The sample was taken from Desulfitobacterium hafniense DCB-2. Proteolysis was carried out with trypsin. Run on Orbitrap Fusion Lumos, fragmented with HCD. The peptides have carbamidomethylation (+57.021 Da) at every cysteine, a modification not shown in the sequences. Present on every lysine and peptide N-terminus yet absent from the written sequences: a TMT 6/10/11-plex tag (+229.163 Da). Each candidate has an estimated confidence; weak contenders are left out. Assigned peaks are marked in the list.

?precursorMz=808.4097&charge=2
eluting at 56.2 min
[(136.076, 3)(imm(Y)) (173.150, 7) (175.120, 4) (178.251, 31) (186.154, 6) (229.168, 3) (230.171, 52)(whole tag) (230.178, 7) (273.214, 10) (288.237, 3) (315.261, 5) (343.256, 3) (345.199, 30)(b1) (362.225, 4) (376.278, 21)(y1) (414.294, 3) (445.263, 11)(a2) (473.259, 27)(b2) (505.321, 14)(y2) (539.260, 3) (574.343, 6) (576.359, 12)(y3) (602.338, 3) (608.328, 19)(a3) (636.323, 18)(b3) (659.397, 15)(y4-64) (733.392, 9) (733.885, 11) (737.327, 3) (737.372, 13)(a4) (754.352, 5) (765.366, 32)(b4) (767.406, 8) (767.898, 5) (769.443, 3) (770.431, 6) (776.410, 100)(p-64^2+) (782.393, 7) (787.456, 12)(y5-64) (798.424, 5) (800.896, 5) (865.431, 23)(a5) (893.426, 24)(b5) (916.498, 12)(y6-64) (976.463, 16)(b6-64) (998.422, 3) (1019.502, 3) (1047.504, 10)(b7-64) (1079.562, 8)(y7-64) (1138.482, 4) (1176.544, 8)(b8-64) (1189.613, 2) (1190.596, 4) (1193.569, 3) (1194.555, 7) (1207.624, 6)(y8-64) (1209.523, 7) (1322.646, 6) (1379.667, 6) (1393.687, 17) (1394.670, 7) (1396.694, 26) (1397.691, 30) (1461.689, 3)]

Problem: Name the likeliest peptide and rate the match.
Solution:
1. DQYEQM(+15.99)AEK	very strong